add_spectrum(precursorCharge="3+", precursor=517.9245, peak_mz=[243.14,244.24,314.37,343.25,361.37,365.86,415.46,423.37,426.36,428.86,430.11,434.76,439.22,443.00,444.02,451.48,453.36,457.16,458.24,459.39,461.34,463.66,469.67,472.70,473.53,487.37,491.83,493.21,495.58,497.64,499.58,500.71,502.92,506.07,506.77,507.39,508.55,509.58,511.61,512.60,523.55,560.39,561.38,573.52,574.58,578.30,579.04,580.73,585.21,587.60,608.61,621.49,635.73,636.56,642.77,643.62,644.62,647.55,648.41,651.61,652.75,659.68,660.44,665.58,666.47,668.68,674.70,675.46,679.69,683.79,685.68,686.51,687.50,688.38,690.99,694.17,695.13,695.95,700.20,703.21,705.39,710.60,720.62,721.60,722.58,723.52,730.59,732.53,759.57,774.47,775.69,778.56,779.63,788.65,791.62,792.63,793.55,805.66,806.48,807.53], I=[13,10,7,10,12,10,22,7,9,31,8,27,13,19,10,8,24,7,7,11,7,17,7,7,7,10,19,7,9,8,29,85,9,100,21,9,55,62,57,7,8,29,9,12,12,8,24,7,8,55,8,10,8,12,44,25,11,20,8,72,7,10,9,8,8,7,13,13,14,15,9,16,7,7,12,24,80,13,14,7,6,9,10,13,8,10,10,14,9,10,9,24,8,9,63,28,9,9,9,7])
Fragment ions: y(3) +HFR at 459.39, y(4) +T at 560.39, y(6)^2+ +GI at 365.86, y(7)^2+ +V at 415.46, y(8)^2+ +D at 472.70, y(9)^2+ +T at 523.55, y(10)^2+ +Q at 587.60, y(11)^2+ +Q at 651.61, y(12)^2+ +S at 695.13, y(4) isotope at 561.38
Ranking:
* YSQQTDVGITHFR 0.98
Mods: none
Chemical formula: C68H102N20O22
Mass error: +2.5 ppm
Cleavages seen: 9 of 12
Source protein: MPN domain-containing protein (SELMODRAFT_173603, D8RRR0)
Residues: 1374-1386
Organism: Selaginella moellendorffii

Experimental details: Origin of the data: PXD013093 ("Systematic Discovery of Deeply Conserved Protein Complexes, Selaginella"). Sampled organism(s): Selaginella moellendorffii. Recorded for this sample: run type: fraction series; material: green tissue; extract: native protein extract, size exclusion chromatography; fraction: SEC fraction 05. Protein digestion was performed with trypsin. The mass spectrometer was Orbitrap Fusion Lumos. Fragment masses are of low resolution, good to about 0.5 m/z.